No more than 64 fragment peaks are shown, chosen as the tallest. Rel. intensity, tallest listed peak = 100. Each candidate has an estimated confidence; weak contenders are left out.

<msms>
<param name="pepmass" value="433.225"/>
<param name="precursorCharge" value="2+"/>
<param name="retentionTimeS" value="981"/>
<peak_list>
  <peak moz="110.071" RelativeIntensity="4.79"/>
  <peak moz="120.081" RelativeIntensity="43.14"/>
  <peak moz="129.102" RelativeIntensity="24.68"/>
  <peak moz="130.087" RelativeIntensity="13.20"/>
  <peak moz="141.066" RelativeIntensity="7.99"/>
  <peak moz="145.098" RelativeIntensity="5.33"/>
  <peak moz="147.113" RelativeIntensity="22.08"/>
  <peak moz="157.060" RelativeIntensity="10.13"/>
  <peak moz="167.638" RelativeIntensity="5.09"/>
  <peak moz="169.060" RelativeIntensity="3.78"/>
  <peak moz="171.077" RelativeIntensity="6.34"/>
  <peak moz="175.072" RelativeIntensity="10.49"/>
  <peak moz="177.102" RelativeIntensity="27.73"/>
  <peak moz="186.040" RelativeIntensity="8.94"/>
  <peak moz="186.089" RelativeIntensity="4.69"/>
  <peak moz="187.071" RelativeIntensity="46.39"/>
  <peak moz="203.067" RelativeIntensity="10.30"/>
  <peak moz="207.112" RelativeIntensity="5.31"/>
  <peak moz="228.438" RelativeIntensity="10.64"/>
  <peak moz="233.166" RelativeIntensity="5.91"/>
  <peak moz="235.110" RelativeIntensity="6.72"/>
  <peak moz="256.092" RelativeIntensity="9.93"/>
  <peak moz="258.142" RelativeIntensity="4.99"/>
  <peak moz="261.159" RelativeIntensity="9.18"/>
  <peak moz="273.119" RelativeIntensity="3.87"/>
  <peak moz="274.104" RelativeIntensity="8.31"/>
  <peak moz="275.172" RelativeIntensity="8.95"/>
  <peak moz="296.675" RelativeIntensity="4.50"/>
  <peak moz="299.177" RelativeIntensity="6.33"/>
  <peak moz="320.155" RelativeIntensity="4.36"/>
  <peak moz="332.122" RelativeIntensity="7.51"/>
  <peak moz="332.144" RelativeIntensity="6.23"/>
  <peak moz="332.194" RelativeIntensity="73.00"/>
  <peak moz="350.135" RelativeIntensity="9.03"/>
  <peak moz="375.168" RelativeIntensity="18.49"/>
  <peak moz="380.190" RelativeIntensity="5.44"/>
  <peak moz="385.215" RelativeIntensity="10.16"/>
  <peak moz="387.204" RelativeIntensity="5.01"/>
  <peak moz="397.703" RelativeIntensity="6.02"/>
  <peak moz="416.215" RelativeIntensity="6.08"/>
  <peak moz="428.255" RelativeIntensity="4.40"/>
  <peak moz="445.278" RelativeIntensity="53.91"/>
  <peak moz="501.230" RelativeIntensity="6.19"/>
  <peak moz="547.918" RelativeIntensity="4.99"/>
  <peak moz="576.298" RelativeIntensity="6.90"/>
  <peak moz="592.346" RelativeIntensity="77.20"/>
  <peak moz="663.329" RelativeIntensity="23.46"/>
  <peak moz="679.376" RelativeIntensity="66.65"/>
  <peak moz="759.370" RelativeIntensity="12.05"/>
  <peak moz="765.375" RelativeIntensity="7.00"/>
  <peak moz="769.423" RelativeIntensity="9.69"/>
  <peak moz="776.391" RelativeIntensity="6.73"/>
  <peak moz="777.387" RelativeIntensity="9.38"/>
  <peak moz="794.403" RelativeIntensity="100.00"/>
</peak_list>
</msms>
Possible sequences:
#1 AN[+0.9840]SFLGQK (high)
PTMs: deamidation on N2 | Elemental formula: C38H60N10O13 | Calculated monoisotopic mass: 864.4341 Da | Backbone bonds with an ion: 7 of 7 | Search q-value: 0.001 | Residues the ladder does not order: none
Fragment matches:
120.081: imm. F
129.102: y(1)-H2O
130.087: y(1)-NH3
147.113: y(1)
169.060: b(2)-H2O
175.072: internal N[+0.9840]S-CO
186.089: internal GQ
187.071: b(2)
203.067: internal N[+0.9840]S
207.112: internal SF-CO
233.166: internal FL-CO
235.110: internal SF
256.092: b(3)-H2O
258.142: y(2)-NH3
261.159: internal FL
274.104: b(3)
275.172: y(2)
296.675: y(5)²⁺
332.122: internal N[+0.9840]SF-H2O
332.194: y(3)
350.135: internal N[+0.9840]SF
397.703: y(7)²⁺
428.255: y(4)-NH3
445.278: y(4)
592.346: y(5)
679.376: y(6)
776.391: y(7)-H2O
777.387: y(7)-NH3
794.403: y(7)

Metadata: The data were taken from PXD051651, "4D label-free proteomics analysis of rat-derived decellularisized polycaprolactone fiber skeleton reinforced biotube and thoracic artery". The sample originates from Rattus norvegicus. The study profiles the proteins in two decellularized rat-derived scaffolds to judge their capacity to induce vascular regeneration as vascular grafts. It compares a decellularized polycaprolactone fiber skeleton reinforced biotube with decellularized thoracic artery using label-free proteomics. The sample: material: decellularized polycaprolactone fiber reinforced biotube. Cleaved with trypsin. Mass spectrometer Orbitrap Fusion, fragmentation HCD.